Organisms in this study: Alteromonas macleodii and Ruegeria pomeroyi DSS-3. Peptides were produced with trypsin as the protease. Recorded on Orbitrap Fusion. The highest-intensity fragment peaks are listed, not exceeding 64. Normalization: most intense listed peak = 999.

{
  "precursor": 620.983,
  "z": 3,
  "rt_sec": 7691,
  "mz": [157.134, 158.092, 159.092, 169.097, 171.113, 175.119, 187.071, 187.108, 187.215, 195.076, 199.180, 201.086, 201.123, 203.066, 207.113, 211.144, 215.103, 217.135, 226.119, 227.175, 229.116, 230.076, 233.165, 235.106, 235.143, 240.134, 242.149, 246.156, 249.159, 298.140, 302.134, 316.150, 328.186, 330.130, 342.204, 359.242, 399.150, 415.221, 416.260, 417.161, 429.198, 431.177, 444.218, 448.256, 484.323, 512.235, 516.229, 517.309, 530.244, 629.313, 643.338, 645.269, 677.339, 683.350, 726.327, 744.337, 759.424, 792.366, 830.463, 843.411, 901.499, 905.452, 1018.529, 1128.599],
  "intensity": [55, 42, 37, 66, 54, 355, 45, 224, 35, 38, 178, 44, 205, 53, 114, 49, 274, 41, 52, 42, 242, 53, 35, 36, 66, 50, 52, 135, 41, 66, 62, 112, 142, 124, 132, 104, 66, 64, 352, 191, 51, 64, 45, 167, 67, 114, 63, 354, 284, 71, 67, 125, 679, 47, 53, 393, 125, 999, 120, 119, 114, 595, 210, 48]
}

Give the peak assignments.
{"y1 +R": 175.119, "y2 +A": 246.156, "y3 +I": 359.242, "y4 +G": 416.260, "y5 +T": 517.309, "y6 +C[Carbamidomethyl]": 677.339, "y7 +D": 792.366, "y8 +L": 905.452, "y9 +L": 1018.529, "b2 +VD": 215.103, "b3 +L": 328.186, "b4 +S": 415.221, "b5 +D": 530.244, "b6 +V": 629.313, "b7 +D": 744.337, "b8 +V": 843.411, "y1-NH3": 158.092, "y8-H2O 2+": 444.218, "b5-H2O": 512.235, "b7-H2O": 726.327, "a2": 187.108, "GI internal": 171.113, "LL-CO internal": 199.180, "LS internal": 201.123, "SD internal": 203.066, "LL internal": 227.175, "DL internal": 229.116, "GIA internal": 242.149, "DLS-H2O internal": 298.140, "SDV internal": 302.134, "DLS internal": 316.150, "DVD internal": 330.130, "LLD internal": 342.204, "SDVD internal": 417.161, "DVDV internal": 429.198, "DLSD internal": 431.177}

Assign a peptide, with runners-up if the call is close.
VDLSDVDVLLDC[Carbamidomethyl]TGIAR, high

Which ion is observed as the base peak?
m/z 792.366 is y7: the last 7 residues (DCTGIAR), charge 1+.

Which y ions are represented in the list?
y1, y2, y3, y4, y5, y6, y7, y8 and y9.

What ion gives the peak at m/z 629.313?
m/z: 629.313 | Ion: b6 | Description: the first 6 residues (VDLSDV), charge 1+

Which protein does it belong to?
Glyceraldehyde-3-phosphate dehydrogenase, type I (gap-2, Q5LV27, Ruegeria pomeroyi), residues 84 to 100.